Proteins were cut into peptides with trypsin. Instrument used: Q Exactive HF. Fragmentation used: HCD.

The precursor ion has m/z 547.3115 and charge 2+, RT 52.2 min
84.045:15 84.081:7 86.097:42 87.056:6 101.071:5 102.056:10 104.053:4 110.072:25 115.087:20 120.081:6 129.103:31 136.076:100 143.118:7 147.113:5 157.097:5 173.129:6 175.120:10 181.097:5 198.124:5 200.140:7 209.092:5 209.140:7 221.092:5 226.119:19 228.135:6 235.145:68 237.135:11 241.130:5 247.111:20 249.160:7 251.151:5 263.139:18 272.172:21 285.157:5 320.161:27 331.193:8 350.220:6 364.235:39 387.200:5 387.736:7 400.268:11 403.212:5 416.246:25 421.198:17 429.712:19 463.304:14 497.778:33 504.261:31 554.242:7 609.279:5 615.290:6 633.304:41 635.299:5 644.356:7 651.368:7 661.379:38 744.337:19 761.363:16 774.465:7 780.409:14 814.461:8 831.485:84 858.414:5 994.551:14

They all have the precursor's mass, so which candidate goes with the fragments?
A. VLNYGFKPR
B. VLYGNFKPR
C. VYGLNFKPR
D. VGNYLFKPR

VYGLNFKPR, choice C.

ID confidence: 99%
Fragment annotation: 84.081: immonium K-NH3 | 86.097: immonium L/I | 87.056: immonium N | 120.081: immonium F | 136.076: immonium Y | 175.120: y1 | 200.140: internal-LN-CO | 221.092: internal-YG | 228.135: internal-LN | 235.145: a2 | 263.139: b2 | 272.172: y2 | 285.157: internal-GLN | 320.161: b3 | 331.193: y5^2 | 387.736: y6^2 | 400.268: y3 | 403.212: b7-NH3^2 | 416.246: y7^2 | 497.778: y8^2 | 644.356: y5-NH3 | 661.379: y5 | 774.465: y6 | 814.461: y7-NH3 | 831.485: y7 | 994.551: y8